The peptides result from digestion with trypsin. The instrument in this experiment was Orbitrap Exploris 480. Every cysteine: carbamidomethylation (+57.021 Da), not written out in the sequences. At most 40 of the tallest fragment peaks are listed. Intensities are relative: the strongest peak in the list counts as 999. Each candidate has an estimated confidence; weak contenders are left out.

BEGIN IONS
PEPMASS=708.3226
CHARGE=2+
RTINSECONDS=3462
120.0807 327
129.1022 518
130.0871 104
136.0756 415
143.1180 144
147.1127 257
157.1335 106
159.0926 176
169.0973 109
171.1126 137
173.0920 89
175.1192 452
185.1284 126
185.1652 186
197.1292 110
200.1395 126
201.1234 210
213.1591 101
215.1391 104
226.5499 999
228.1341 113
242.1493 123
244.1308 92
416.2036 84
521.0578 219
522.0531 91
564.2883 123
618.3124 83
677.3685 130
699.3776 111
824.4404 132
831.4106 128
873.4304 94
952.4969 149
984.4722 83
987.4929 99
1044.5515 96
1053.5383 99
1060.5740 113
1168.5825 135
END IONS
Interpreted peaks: 175.1192: y1 +R, 564.2883: y5, 677.3685: y6 +I, 824.4404: y7 +F, 952.4969: y8 +Q, 1053.5383: y9 +T, 1168.5825: y10 +D, 120.0807: Imm-F
Best match: SCDTQFIQFGGR
Confidence in the match: very strong, 99%
Modified residues: only the fixed ones; Chemical formula: C60H90N18O20S; Theoretical neutral mass: 1414.6299 Da; Precursor mass error: +0.5 ppm; Observed mass: 1414.631 Da; Order not shown by the fragments: S1-C2, Q8-G11